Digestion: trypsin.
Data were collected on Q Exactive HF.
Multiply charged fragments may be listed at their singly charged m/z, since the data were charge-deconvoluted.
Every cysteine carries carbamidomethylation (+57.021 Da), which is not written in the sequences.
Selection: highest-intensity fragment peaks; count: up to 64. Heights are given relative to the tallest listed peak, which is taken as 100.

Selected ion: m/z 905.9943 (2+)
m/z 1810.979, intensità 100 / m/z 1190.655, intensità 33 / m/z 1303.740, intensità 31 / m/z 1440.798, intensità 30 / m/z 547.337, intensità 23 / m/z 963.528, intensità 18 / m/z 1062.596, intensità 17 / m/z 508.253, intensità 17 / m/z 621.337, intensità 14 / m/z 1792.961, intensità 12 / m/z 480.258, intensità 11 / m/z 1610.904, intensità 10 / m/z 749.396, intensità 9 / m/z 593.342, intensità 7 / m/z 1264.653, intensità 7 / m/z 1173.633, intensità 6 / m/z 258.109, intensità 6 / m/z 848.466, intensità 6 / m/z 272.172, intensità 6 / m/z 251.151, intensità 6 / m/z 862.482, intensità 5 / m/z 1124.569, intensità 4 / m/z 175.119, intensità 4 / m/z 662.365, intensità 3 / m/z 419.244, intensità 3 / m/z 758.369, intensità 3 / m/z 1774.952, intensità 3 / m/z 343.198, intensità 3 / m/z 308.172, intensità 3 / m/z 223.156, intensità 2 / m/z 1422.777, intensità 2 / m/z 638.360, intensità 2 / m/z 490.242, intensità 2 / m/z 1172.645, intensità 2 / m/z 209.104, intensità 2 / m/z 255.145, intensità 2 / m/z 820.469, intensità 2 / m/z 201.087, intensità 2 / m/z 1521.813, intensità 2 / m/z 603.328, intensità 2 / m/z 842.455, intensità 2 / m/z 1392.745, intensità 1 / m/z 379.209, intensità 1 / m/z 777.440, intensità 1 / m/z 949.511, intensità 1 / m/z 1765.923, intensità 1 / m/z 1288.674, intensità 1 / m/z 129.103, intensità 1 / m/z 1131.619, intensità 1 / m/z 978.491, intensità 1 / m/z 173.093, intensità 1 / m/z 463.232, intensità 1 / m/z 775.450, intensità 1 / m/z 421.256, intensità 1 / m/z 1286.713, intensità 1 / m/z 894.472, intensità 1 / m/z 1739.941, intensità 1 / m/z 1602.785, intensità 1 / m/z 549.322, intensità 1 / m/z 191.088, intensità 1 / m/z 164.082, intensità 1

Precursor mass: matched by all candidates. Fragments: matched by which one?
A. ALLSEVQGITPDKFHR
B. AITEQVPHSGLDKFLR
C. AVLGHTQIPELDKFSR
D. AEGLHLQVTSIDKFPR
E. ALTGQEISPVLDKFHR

D
Matched b and y ions by option: 2 for A, 2 for B, 4 for C, 24 for D and 3 for E.

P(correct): 99%
Ions assigned: 175.119 y1 +R, 272.172 y2 +P, 419.244 y3 +F, 547.337 y4 +K, 662.365 y5 +D, 775.450 y6 +I, 862.482 y7 +S, 963.528 y8 +T, 1062.596 y9 +V, 1190.655 y10 +Q, 1303.740 y11 +L, 1440.798 y12 +H, 777.440 y13++ +L, 1610.904 y14 +G, 1739.941 y15 +E, 201.087 b2 +AE, 258.109 b3 +G, 508.253 b5 +LH, 621.337 b6 +L, 749.396 b7 +Q, 848.466 b8 +V, 949.511 b9 +T, 1264.653 b12 +SID, 1392.745 b13 +K, 255.145 y2-NH3, 1172.645 y10-H2O, 1173.633 y10-NH3, 1286.713 y11-NH3, 1422.777 y12-H2O, 490.242 b5-H2O, 603.328 b6-H2O, 1131.619 b11-H2O, 1521.813 b14-H2O, 173.093 a2, 480.258 a5, 593.342 a6, 820.469 a8, 1810.979 precursor, 223.156 internal-LH-CO, 251.151 internal-LH, 308.172 internal-GLH, 379.209 internal-HLQ, 421.256 internal-GLHL